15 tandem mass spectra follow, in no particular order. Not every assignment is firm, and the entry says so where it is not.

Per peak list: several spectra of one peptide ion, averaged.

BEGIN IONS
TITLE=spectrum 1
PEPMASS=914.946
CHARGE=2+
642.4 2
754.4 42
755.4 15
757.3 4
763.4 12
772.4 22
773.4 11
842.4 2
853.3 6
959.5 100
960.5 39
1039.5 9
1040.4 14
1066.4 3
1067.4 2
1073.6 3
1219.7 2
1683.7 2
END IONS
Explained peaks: 763.4 -> y7, 959.5 -> y9, 1219.7 -> y11, 757.3 -> b6, 1066.4 -> b9, 772.4 -> b7-H3PO4, 853.3 -> b7-NH3, 842.4 -> a7, 773.4 -> b7-H3PO4 isotope, 960.5 -> y9 isotope, 1067.4 -> b9 isotope
Match: NVTS(ph)QFIPVSSNNTLK
Chance of being right: 55%
Runners-up: NVT(ph)SQFIPVSSNNTLK (35%)

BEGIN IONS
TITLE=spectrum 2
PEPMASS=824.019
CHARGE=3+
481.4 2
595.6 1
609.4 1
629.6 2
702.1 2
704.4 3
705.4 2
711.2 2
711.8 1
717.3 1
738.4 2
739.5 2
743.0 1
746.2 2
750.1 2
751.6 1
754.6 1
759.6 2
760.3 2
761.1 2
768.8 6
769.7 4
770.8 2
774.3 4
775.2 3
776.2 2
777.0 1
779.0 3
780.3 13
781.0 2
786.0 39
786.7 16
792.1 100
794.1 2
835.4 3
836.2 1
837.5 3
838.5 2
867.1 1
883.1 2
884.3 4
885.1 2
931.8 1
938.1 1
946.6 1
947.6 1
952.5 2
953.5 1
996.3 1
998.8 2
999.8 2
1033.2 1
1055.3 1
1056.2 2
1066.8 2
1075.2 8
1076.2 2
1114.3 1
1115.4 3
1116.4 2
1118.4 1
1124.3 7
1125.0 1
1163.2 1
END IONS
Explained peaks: 837.5 -> y7, 952.5 -> y8, 1115.4 -> y9, 704.4 -> b6, 711.2 -> b12-H3PO4^2+, 768.8 -> b13-H3PO4^2+, 705.4 -> b6 isotope, 953.5 -> y8 isotope, 1116.4 -> y9 isotope
Match: HSHINDNKQNS(ph)YDVEQGNYK
Chance of being right: 45%
Runners-up: HSHINDNKQNSY(ph)DVEQGNYK (25%); HS(ph)HINDNKQNSYDVEQGNYK (20%)

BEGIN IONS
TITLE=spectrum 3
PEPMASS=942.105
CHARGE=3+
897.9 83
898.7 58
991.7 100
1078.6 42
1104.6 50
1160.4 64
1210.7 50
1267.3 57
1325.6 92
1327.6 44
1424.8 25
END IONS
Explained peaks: 991.7 -> y8, 1078.6 -> y9, 1325.6 -> y11, 1424.8 -> y12, 1267.3 -> y21^2+
Match: KYDLENS(ph)ELEVVSC(cam)SPVDKEYIK
Chance of being right: 70%
Runners-up: KY(ph)DLENSELEVVSC(cam)SPVDKEYIK (15%); something unlisted (15%)

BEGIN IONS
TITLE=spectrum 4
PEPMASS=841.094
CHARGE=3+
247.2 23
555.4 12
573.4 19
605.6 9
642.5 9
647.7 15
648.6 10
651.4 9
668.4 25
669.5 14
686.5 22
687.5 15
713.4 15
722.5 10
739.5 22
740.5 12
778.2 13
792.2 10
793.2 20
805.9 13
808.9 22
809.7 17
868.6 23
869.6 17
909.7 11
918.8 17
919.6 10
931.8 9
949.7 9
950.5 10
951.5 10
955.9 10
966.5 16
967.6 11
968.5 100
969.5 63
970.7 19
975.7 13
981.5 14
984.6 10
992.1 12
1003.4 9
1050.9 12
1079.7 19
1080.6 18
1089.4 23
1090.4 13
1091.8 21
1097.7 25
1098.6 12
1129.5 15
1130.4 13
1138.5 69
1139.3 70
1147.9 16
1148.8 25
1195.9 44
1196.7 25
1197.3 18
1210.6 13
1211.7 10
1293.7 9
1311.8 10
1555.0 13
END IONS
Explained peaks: 247.2 -> y2, 968.5 -> y8, 1210.6 -> y10, 918.8 -> y16^2+, 573.4 -> b6, 686.5 -> b7, 1311.8 -> b13, 1138.5 -> b21^2+, 1195.9 -> b22^2+, 951.5 -> y8-NH3, 555.4 -> b6-H2O, 668.4 -> b7-H2O, 647.7 -> b13-H2O^2+, 931.8 -> b18-H3PO4^2+, 1089.4 -> b21-H3PO4^2+, 984.6 -> a10, 1097.7 -> y9 or a11, 808.9 -> precursor-H3PO4^3+, 669.5 -> b7-H2O isotope, 969.5 -> y8 isotope
Match: TGLTSILPDNISVLEPKT(ph)DTVDL
Chance of being right: 50%
Runners-up: TGLTSILPDNISVLEPKTDT(ph)VDL (40%)

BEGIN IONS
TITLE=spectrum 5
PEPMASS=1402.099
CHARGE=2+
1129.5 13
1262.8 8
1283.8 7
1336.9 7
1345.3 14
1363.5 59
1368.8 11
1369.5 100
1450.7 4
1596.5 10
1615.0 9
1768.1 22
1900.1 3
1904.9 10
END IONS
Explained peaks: 1262.8 -> y12, 1129.5 -> b9-H3PO4
Match: (ac)-S(ph)DHEMYDNIDAGASQTYPVQAGAIK
Chance of being right: 35%
Runners-up: (ac)-SDHEMYDNIDAGASQT(ph)YPVQAGAIK (10%); (ac)-SDHEMYDNIDAGAS(ph)QTYPVQAGAIK (10%); something unlisted (45%)

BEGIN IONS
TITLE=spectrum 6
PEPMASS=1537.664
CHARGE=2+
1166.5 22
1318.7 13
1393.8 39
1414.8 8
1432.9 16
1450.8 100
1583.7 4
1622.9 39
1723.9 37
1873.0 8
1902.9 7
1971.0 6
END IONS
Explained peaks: no assignments
Match: no confident match

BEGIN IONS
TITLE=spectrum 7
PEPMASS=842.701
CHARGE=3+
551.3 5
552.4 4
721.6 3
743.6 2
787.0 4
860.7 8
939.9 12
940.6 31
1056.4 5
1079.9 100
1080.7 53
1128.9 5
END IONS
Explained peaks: 939.9 -> b15^2+, 551.3 -> y5-H3PO4, 860.7 -> y8-H3PO4
Match: FGNIYDYHYEHETHAPLS(ph)PR
Chance of being right: 55%
Runners-up: something unlisted (45%)

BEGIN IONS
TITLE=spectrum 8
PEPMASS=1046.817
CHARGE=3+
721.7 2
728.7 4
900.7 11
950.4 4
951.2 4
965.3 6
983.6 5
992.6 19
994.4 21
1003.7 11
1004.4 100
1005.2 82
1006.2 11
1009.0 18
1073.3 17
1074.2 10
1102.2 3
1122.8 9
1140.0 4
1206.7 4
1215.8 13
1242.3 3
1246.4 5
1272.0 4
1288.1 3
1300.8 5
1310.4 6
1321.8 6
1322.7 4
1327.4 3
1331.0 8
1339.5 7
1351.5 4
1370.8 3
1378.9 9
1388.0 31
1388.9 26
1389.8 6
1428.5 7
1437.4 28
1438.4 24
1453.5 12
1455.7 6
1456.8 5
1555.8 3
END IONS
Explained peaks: 994.4 -> y9, 1339.5 -> y12, 950.4 -> y17^2+, 1122.8 -> y20^2+, 1215.8 -> y22^2+, 1331.0 -> y24^2+, 1388.0 -> y25^2+, 1437.4 -> y26^2+, 1004.4 -> y27^3+, 1455.7 -> b13, 900.7 -> b16^2+, 1073.3 -> b19^2+, 1453.5 -> b26^2+, 1206.7 -> y22-H2O^2+, 1456.8 -> b13 isotope
Match: KHVNVMGESKETDESKETDESKETGESK
Chance of being right: 90%
Calculated mass: 3137.4306 Da | Explained intensity: 48% | Residues whose order the peaks leave open: V5-M6, G7-E8, S9-E11, T12-D13, E14-K16, E17-D19, E20-E26, S27-K28

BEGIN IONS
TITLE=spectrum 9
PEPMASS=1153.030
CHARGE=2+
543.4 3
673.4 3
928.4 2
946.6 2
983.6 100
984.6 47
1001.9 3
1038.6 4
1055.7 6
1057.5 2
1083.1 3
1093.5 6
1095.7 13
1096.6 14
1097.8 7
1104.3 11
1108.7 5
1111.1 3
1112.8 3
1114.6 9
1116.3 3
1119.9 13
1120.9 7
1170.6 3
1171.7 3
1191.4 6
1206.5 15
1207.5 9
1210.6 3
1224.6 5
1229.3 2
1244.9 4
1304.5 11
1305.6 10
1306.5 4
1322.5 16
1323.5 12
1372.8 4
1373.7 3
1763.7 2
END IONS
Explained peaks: 543.4 -> y5, 983.6 -> y9, 1096.6 -> y10, 1372.8 -> y12, 1322.5 -> b11, 1191.4 -> b10-H2O, 1224.6 -> b11-H3PO4, 1304.5 -> b11-H2O, 1104.3 -> precursor-H3PO4^2+, 984.6 -> y9 isotope, 1097.8 -> y10 isotope, 1305.6 -> b11-H2O isotope, 1323.5 -> b11 isotope, 1373.7 -> y12 isotope
Match: S(ph)VSFSSEEEFIPVDEPVSLK
Chance of being right: 25%
Runners-up: SVS(ph)FSSEEEFIPVDEPVSLK (15%); SVSFS(ph)SEEEFIPVDEPVSLK (10%); SVSFSS(ph)EEEFIPVDEPVSLK (10%); something unlisted (40%)

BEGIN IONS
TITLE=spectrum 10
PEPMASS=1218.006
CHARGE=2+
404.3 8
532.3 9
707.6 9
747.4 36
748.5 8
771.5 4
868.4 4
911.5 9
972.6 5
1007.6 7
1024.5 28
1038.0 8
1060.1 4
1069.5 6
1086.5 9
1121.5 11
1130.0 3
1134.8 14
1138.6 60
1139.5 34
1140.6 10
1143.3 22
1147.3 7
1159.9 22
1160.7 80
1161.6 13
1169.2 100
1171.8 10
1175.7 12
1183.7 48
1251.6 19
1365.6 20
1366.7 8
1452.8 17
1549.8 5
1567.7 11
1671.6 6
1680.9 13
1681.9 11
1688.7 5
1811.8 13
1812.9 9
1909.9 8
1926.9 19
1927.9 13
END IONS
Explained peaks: 404.3 -> y3, 532.3 -> y4, 747.4 -> y6, 1024.5 -> y8, 1138.6 -> y9, 1251.6 -> y10, 1365.6 -> y11, 1452.8 -> y12, 1680.9 -> y14, 1811.8 -> y15, 1926.9 -> y16, 1160.7 -> y19^2+, 1688.7 -> b14, 1007.6 -> y8-NH3, 1121.5 -> y9-NH3, 1549.8 -> y13-NH3, 771.5 -> b7-H3PO4, 972.6 -> b9-H3PO4, 1086.5 -> b10-H3PO4, 1671.6 -> b14-NH3, 1169.2 -> precursor-H3PO4^2+, 748.5 -> y6 isotope, 1139.5 -> y9 isotope, 1366.7 -> y11 isotope, 1681.9 -> y14 isotope, 1812.9 -> y15 isotope, 1927.9 -> y16 isotope
Match: NNS(ph)IDMNNSNINNYTNQQTR
Chance of being right: 99%
Calculated mass: 2433.9969 Da | Explained intensity: 71% | Residues whose order the peaks leave open: N2-I4, N13-Y14, T15-N16, Q18-R20

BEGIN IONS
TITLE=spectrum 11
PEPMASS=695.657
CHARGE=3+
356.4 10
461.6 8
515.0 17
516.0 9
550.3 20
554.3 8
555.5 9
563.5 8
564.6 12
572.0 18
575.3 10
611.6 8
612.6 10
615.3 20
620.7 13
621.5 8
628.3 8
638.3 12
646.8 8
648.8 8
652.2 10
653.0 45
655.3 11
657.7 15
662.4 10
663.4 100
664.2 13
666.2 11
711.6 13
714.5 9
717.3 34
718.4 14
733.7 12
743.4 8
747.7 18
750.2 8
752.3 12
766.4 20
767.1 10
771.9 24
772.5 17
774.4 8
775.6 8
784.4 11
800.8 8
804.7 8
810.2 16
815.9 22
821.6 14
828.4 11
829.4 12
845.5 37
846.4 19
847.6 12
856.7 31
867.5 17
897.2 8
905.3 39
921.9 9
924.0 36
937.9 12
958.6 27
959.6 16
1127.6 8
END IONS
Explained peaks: 554.3 -> y4, 717.3 -> y5, 845.5 -> y6, 958.6 -> y7, 821.6 -> y13^2+, 905.3 -> y14^2+, 515.0 -> b8^2+, 1127.6 -> b9, 564.6 -> b9^2+, 766.4 -> b12^2+, 575.3 -> b5-H3PO4, 655.3 -> b5-H2O, 784.4 -> b6-NH3, 572.0 -> b10-H3PO4^2+, 856.7 -> b14-H3PO4^2+, 663.4 -> precursor-H3PO4^3+, 718.4 -> y5 isotope, 846.4 -> y6 isotope, 959.6 -> y7 isotope
Match: LYS(ph)NDKLNVLQYYDEK
Chance of being right: 85%
Runners-up: LY(ph)SNDKLNVLQYYDEK (10%)
Calculated mass: 2083.9504 Da | Explained intensity: 44% | Residues whose order the peaks leave open: L1-Y2, N4-N8, Y13-K16

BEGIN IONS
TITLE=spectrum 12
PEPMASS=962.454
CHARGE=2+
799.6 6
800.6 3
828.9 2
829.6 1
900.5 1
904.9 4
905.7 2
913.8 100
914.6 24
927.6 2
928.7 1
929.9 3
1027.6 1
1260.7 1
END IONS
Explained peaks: 799.6 -> y7, 927.6 -> y8, 1027.6 -> b9-H3PO4, 913.8 -> precursor-H3PO4^2+, 800.6 -> y7 isotope, 928.7 -> y8 isotope
Match: GIYS(ph)YGFEKPSAIQQR
Chance of being right: 80%
Runners-up: something unlisted (20%)

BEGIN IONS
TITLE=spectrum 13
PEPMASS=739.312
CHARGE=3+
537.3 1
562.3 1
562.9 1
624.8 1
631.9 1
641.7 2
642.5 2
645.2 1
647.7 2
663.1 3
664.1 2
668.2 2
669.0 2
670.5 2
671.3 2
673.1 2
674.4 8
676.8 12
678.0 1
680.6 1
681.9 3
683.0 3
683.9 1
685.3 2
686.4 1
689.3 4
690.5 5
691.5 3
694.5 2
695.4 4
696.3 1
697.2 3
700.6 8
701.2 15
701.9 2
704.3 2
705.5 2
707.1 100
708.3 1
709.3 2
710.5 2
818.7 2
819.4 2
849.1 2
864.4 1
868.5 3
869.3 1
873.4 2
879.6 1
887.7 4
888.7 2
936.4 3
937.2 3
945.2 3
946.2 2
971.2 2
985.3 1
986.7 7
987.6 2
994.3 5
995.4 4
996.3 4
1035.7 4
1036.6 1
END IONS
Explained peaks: 936.4 -> y14^2+, 945.2 -> y15-H3PO4^2+, 676.8 -> b11-H3PO4^2+, 707.1 -> precursor-H3PO4^3+
Match: TQDHYNNIHC(cam)S(ph)KTNFEK
Chance of being right: 75%
Runners-up: TQDHYNNIHC(cam)SKT(ph)NFEK (25%)

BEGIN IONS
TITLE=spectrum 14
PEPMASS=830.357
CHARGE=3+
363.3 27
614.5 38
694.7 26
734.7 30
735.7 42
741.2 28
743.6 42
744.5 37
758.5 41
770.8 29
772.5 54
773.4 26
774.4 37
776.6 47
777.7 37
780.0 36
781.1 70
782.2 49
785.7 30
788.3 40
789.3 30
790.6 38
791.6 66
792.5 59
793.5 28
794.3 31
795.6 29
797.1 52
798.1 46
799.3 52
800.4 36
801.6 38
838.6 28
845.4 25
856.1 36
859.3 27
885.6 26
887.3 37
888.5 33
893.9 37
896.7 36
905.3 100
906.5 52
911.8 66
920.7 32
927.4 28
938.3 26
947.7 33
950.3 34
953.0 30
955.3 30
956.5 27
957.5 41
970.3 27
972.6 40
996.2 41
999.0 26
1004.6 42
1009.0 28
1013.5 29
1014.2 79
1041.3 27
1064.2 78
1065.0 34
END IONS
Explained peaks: 363.3 -> y3, 905.3 -> y8, 1014.2 -> b9, 614.5 -> b11^2+, 1013.5 -> b18^2+, 1064.2 -> b19^2+, 938.3 -> y17-H2O^2+, 694.7 -> b13-H3PO4^2+, 947.7 -> y17^2+ or b17-H2O^2+
Match: NS(ph)NTVDSSENVEEVVDNLTSEK
Chance of being right: 30%
Runners-up: NSNTVDS(ph)SENVEEVVDNLTSEK (20%); NSNT(ph)VDSSENVEEVVDNLTSEK (20%); NSNTVDSS(ph)ENVEEVVDNLTSEK (15%)

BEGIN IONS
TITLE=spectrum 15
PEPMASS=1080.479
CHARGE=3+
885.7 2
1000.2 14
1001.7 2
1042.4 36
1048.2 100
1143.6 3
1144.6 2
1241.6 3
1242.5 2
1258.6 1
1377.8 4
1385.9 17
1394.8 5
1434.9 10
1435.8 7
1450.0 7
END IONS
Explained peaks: 1241.6 -> y11, 1000.2 -> b18^2+, 1434.9 -> b26^2+, 1143.6 -> y11-H3PO4, 1258.6 -> y12-H3PO4, 1385.9 -> b26-H3PO4^2+, 1048.2 -> precursor-H3PO4^3+, 1144.6 -> y11-H3PO4 isotope, 1242.5 -> y11 isotope
Match: LAEKEENEGEKLGENVNDGASENS(ph)EDPKK
Chance of being right: 30%
Runners-up: LAEKEENEGEKLGENVNDGAS(ph)ENSEDPKK (30%); something unlisted (40%)

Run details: organism=Plasmodium falciparum. Peptide fragmentation: CID. Low-resolution MS/MS; allow 0.5 m/z on fragment masses.